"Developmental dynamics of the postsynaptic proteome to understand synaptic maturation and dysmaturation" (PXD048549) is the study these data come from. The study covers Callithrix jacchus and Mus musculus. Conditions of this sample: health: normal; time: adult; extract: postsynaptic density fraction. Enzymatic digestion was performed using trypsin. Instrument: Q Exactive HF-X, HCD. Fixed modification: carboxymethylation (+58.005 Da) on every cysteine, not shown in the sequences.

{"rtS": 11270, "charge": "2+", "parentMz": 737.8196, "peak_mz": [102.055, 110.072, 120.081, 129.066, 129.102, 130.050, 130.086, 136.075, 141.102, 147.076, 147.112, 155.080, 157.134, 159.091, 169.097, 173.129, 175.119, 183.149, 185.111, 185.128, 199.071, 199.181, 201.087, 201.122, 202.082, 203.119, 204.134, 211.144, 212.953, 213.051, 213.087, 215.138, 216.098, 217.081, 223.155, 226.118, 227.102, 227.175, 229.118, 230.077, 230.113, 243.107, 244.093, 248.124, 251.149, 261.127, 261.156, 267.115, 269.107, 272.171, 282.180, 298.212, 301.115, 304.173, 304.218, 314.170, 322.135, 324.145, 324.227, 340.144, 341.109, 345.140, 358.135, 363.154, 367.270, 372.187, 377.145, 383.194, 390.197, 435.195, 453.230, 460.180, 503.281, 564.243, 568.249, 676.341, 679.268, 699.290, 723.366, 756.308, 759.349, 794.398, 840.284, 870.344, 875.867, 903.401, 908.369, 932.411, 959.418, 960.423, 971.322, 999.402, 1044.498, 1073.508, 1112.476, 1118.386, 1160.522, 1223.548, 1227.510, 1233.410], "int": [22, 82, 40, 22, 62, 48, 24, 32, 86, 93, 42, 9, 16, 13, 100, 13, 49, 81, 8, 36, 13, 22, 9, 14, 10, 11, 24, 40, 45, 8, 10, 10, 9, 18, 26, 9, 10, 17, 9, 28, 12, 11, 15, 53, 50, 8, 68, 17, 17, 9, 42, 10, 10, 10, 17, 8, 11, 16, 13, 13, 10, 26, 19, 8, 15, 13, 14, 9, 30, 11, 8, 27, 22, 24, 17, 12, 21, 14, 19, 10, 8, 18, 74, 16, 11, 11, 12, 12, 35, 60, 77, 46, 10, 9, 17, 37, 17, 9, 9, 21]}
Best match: HMALDMGNEIDTQ
Probability: 0.99
Modified residues: none
Molecular formula: C59H95N17O23S2
Theoretical neutral mass: 1473.6228 Da
Mass error: +1.2 ppm
Intensity explained: 22%
Interpreted peaks:
- immonium E, 102.055
- immonium H, 110.072
- y_1-H2O, 129.066
- y_1-NH3, 130.050
- y_1, 147.076
- y_2-H2O, 230.113
- y_2, 248.124
- b_2, 269.107
- internal GNE, 301.115
- b_3-H2O, 322.135
- b_3, 340.144
- y_3-H2O, 345.140
- y_3, 363.154
- b_4, 453.230
- b_5, 568.249
- b_6, 699.290
- b_7, 756.308
- b_8, 870.344
- b_9, 999.402
- b_10, 1112.476
- b_11, 1227.510